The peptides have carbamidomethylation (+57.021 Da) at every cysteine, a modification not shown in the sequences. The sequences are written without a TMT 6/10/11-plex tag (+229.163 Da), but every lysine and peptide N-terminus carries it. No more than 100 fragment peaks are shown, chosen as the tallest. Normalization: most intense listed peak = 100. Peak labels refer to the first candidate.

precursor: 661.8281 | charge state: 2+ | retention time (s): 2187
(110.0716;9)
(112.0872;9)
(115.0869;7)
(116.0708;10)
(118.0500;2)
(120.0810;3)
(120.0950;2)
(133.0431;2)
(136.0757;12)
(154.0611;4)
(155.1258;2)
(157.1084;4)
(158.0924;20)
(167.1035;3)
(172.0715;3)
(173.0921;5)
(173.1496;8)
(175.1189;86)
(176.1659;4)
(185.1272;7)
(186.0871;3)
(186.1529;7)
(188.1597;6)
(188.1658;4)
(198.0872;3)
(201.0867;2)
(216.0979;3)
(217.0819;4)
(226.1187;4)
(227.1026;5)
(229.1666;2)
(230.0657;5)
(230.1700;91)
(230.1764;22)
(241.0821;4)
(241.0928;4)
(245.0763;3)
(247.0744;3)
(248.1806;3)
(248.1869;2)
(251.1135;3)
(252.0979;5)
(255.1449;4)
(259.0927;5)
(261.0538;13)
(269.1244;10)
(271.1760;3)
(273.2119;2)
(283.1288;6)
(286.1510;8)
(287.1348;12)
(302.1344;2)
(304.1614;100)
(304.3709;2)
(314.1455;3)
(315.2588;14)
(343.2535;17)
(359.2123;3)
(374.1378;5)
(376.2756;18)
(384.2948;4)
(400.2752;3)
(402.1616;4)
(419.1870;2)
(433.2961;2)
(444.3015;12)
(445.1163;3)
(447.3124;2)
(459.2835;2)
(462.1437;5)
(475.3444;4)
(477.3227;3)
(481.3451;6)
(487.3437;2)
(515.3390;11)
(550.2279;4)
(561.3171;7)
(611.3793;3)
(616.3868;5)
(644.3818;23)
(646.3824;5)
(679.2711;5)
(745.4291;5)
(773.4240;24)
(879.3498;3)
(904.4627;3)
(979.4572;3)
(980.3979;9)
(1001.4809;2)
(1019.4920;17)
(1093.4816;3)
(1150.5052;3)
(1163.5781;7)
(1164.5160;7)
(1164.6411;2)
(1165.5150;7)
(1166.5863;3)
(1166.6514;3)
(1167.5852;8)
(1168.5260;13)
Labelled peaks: 175.1189 y1; 304.1614 y2; 419.1870 y3; 550.2279 y4; 679.2711 y5; 879.3498 y7; 980.3979 y8; 343.2535 b1; 444.3015 b2; 515.3390 b3; 644.3818 b4; 773.4240 b5; 904.4627 b6; 1019.4920 b7; 157.1084 y1-H2O; 158.0924 y1-NH3; 286.1510 y2-H2O; 287.1348 y2-NH3; 402.1616 y3-NH3; 1001.4809 b7-H2O; 315.2588 a1; 487.3437 a3; 616.3868 a4; 745.4291 a5; 173.0921 internal TA; 201.0867 internal AE; 217.0819 internal DE-CO; 241.0821 internal EE-H2O; 245.0763 internal DE; 247.0744 internal MD; 259.0927 internal EE; 302.1344 internal TAE; 112.0872 imm R-NH3; 230.1700 cleaved tag
Candidates, best first:
  LTAEEMDER	99%
PTMs: only the fixed ones | Chemical formula: C51[13C]4H92N13[15N]O21S | Theoretical neutral mass: 1321.6387 Da | From protein: Ras GTPase-activating-like protein IQGAP1 (IQGAP1, P46940) | Position in protein: 26-34 | Observed mass: 1321.642 Da

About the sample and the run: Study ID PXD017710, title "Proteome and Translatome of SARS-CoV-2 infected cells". The material is from Homo sapiens. Conditions of this sample: run type: fraction series; material: cells; fraction: 1. The proteins underwent trypsin digestion. Peptides were fragmented with HCD and the spectra were recorded on Q Exactive HF.